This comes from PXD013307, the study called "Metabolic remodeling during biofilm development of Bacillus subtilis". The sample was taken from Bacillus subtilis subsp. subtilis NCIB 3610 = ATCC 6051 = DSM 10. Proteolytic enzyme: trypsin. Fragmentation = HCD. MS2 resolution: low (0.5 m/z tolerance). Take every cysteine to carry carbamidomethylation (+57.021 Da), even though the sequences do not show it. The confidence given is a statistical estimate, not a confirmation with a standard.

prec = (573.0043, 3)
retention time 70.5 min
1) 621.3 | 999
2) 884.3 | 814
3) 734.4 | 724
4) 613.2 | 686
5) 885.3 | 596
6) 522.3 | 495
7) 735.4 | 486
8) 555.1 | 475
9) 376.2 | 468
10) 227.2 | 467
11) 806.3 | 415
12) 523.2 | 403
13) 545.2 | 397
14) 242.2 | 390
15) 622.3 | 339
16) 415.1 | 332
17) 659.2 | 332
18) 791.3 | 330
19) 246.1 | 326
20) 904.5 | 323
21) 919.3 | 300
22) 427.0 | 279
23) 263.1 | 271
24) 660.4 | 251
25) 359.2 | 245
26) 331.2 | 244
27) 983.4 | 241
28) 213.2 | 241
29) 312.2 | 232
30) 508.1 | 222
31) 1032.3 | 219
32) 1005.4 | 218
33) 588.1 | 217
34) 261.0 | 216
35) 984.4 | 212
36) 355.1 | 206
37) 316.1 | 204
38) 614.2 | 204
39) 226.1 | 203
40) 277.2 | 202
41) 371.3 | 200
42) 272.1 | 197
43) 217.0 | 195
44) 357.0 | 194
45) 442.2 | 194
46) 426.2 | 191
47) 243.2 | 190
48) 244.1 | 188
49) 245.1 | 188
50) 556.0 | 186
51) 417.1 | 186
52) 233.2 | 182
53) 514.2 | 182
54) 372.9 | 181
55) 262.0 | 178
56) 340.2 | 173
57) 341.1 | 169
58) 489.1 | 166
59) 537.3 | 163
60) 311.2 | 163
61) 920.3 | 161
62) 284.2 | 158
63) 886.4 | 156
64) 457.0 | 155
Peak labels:
246.1  y2
311.2  y5 2+
359.2  y3
376.2  b8-H2O 2+
522.3  y4
613.2  b6
614.2  b6 iso1
621.3  y5
622.3  y5 iso1
734.4  y6
884.3  b9
885.3  b9 iso1
983.4  b10
1005.4  y9
Top candidate: VPTPFAVGDVIVYLVK
Est. probability: 99%
Other contenders: none close
PTMs: none
Elemental formula: C84H133N17O21
Calculated monoisotopic mass: 1715.9862 Da
Matched intensity: 35%
Backbone bonds with an ion: 8 of 15
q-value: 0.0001
Order not fixed by the main ion series: V1-A6, G8-D9, V15-K16